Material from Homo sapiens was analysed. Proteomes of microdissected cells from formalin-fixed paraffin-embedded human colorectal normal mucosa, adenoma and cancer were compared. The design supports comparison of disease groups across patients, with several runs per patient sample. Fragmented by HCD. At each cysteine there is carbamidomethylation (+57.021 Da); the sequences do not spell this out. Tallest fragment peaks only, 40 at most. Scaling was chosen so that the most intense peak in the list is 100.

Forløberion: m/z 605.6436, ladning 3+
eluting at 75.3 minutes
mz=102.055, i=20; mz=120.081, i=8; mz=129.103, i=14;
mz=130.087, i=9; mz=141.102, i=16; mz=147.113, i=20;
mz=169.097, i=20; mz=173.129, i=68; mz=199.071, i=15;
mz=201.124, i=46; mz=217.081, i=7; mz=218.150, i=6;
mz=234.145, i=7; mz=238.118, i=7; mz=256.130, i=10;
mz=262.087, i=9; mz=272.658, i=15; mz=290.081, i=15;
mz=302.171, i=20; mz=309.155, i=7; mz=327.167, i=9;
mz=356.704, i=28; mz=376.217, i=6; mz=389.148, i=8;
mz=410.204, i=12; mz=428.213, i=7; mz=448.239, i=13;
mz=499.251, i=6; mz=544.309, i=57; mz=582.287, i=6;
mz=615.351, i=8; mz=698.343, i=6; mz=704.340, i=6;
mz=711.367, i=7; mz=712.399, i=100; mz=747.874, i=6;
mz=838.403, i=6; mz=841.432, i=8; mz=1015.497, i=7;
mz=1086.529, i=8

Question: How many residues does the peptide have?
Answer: It has 20 residues.

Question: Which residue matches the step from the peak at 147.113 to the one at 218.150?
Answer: Subtraction gives 71.037, which matches the residue mass of alanine (A) (71.037).

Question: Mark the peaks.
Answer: 712.40 y8 | 173.13 a2 | 544.31 y6 | 201.12 b2 | 356.70 y8(2+) | 147.11 y1 | 302.17 b3 | 169.10 internal PA | 102.06 Imm-E | 141.10 internal PA-CO | 272.66 y6(2+) | 199.07 internal SE-H2O | 129.10 y1-H2O | 256.13 internal PAS | 327.17 internal PASA | 130.09 y1-NH3 | 615.35 y7 | 711.37 b8-H2O | 1015.50 y11 | 217.08 internal SE | 238.12 internal PAS-H2O | 428.21 internal PASAT | 218.15 y2 | 499.25 y11-H2O(2+) | 376.22 y4

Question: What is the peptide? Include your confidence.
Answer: SITPASATASSEPAPASAAK
Match probability: 99%